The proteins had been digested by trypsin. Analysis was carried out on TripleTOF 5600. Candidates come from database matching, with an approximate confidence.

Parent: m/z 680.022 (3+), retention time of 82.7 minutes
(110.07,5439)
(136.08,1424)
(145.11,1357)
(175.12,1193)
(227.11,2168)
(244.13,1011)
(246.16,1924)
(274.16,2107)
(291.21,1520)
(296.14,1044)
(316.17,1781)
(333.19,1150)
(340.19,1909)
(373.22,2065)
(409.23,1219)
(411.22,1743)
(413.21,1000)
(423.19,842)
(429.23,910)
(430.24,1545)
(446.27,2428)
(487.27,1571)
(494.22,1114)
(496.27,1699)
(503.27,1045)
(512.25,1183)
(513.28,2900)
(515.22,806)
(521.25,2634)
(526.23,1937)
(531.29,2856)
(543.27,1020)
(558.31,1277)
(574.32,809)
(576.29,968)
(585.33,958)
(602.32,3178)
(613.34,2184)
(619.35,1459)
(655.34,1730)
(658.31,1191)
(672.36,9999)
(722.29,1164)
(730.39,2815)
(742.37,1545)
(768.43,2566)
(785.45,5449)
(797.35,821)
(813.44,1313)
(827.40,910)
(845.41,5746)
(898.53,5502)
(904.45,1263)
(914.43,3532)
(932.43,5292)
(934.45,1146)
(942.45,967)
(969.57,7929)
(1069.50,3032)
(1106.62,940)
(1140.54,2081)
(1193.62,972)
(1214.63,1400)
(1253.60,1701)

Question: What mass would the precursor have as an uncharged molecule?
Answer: 2037.044 Da, which is the difference m/z − 1.00728 multiplied by 3.

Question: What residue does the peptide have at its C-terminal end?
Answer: That is arginine (R).

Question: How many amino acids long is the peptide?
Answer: 18 residues in total.

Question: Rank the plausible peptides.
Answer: (+144.10)-EVGTAQDSHALLPEIASR
ID confidence: 99%
Next best: none

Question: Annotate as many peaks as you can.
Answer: y6 at 672.36 | y9 at 969.57 | b7 at 845.41 | y8 at 898.53 | y7 at 785.45 | H immonium at 110.07 | b8 at 932.43 | b8-18 at 914.43 | b5 at 602.32 | b9 at 1069.50 | b4-18 at 513.28 | b4 at 531.29 | b6 at 730.39 | y7-17 at 768.43 | y4 at 446.27 | b10 at 1140.54 | b2 at 373.22 | a1 at 246.16 | y3-17 at 316.17 | y6-17 at 655.34 | b11 at 1253.60 | b3 at 430.24 | y3 at 333.19 | y10 at 1106.62 | b7-18 at 827.40

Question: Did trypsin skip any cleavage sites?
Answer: Count: 0.

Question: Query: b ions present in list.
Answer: b2, b3, b4, b5, b6, b7, b8, b9, b10 and b11.

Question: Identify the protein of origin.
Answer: Glycine--tRNA ligase beta subunit (glyS, B5EMS4), residues 121 to 138.